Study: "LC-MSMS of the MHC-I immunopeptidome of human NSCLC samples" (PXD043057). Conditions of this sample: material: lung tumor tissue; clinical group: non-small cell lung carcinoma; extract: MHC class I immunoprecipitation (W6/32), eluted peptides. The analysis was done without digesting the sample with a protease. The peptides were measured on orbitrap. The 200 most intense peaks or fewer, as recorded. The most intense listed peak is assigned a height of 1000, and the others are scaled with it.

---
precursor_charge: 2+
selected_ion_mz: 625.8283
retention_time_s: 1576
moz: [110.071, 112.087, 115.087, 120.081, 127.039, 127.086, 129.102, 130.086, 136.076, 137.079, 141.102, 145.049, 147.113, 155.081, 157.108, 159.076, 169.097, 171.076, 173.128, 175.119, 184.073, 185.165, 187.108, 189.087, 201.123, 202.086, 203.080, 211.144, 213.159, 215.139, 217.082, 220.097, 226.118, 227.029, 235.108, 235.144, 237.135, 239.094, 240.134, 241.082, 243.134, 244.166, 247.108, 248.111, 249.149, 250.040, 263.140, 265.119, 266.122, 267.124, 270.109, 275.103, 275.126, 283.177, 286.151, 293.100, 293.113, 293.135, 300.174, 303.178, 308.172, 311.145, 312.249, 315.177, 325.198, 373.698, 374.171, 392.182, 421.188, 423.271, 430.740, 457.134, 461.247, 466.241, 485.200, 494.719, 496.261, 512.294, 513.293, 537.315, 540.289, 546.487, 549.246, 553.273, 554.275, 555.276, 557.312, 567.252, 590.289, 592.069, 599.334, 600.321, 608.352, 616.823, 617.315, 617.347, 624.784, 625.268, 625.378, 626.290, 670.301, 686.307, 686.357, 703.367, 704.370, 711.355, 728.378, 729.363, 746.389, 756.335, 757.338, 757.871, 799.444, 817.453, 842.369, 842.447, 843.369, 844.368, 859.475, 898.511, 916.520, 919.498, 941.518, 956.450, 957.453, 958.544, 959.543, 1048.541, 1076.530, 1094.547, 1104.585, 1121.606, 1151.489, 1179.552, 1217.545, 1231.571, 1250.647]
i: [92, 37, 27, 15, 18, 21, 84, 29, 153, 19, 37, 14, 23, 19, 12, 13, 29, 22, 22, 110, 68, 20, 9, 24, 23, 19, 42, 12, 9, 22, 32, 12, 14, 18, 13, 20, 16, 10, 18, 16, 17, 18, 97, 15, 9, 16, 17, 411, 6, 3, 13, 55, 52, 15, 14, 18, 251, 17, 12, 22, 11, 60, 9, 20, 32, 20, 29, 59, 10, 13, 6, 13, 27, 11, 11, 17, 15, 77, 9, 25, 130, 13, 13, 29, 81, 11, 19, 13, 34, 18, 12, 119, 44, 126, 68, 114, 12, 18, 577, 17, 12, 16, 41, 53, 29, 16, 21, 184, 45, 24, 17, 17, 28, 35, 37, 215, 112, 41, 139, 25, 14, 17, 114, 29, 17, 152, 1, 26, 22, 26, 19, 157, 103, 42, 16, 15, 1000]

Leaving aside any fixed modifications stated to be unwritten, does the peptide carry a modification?
No, there is none to report.

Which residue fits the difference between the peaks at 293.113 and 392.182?
The spacing of 99.069 matches valine (V), whose residue mass is 99.068.

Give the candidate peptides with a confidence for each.
EYVIESARQR
Confidence in the match: 99%

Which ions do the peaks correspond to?
112.087 = R-NH3 immonium, 136.076 = Y immonium, 137.079 = Y immonium isotope, 157.108 = y1-H2O, 159.076 = internal SA, 175.119 = y1, 185.165 = internal VI-CO, 189.087 = internal ES-CO, 213.159 = internal VI, 215.139 = internal IE-CO, 217.082 = internal ES, 235.144 = internal YV-CO, 243.134 = internal IE, 263.140 = internal YV, 265.119 = a2, 266.122 = a2 isotope, 267.124 = a2 2nd isotope, 275.103 = b2-H2O, 286.151 = y2-NH3, 293.113 = b2, 300.174 = y5-H2O²⁺, 303.178 = y2, 315.177 = internal SAR, 373.698 = y6²⁺, 374.171 = b3-H2O, 392.182 = b3, 599.334 = y5-H2O, 600.321 = y5-NH3, 616.823 = parent-H2O²⁺, 617.315 = parent-NH3²⁺, 617.347 = y5, 728.378 = y6-H2O, 729.363 = y6-NH3, 746.389 = y6, 842.447 = y7-NH3, 859.475 = y7, 941.518 = y8-NH3, 958.544 = y8, 959.543 = y8 isotope, 1048.541 = a9, 1076.530 = b9, 1104.585 = y9-NH3, 1121.606 = y9, 1250.647 = parent

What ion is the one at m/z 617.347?
The peak at m/z 617.347 is the ion y5, which here means the last 5 residues (SARQR), charge 1+.

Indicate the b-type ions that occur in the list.
b2, b3 and b9.